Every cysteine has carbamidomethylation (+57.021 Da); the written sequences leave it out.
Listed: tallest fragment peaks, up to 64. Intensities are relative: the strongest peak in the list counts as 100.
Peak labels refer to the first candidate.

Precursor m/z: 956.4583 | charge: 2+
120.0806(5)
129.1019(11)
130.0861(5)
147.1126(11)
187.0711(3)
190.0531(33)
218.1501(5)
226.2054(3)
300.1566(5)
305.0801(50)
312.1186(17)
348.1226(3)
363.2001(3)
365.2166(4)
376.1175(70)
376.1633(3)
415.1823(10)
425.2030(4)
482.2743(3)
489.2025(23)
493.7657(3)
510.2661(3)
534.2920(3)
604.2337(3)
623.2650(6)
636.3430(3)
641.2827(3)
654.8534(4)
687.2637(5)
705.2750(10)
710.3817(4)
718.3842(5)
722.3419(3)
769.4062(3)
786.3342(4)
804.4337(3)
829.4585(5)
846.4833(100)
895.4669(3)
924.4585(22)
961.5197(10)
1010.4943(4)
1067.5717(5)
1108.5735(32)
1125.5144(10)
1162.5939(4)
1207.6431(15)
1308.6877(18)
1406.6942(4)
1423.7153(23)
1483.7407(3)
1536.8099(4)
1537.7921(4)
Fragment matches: 147.11 = y1 +K | 218.15 = y2 +A | 365.22 = y3 +F | 636.34 = y5 +RD | 846.48 = y7 +PL | 961.52 = y8 +D | 1108.57 = y9 +F | 1207.64 = y10 +V | 1308.69 = y11 +T | 654.85 = y11^2+ | 1423.72 = y12 +D | 1536.81 = y13 +L | 804.43 = y14^2+ +A | 190.05 = b1 +[+42.0106]-M[+15.9949] | 305.08 = b2 +D | 376.12 = b3 +A | 489.20 = b4 +L | 604.23 = b5 +D | 705.28 = b6 +T | 129.10 = y1-18 | 130.09 = y1-17 | 829.46 = y7-17 | 1406.69 = y12-17 | 312.12 = b3-64 | 425.20 = b4-64 | 687.26 = b6-18 | 786.33 = b7-18 | 348.12 = a3 | 924.46 = precursor-64^2+ | 187.07 = internal-DA | 300.16 = internal-DAL | 415.18 = internal-DALD | 482.27 = internal-DPLR | 120.08 = immonium F
Top candidate: [+42.0106]-M[+15.9949]DALDTVFDPLRDFAK
Conf.: almost certain, 99%
Other contenders: none close
Modified residues: acetylation on the N-terminus and oxidation on M1; Monoisotopic mass: 1910.9084 Da; Precursor mass error: -3.3 ppm; Cleavages seen: 13 of 15; Protein: Protein transport protein Sec61 subunit gamma (LOC101243898, A0A3Q7H1D3); Location: 1-16; Taxon: Solanum lycopersicum; Neutral mass: 1910.902 Da; Residues the ladder does not order: P10-L11, R12-D13
Another precursor seems to contribute: QKYENPLIIITENGMDDANSIFTSR [z=3] - 363.20 = y3 | 510.27 = y4 | 710.38 = y6 | 895.47 = y8 | 1010.49 = y9 | 1125.51 = y10

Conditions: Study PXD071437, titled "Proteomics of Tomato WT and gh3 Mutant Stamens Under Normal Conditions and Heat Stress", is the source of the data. Source species: Solanum lycopersicum. Recorded for this sample: strain: Micro-Tom; material: stamens from 10 mm floral buds. Proteolysis: trypsin. Analysis was carried out on Q Exactive.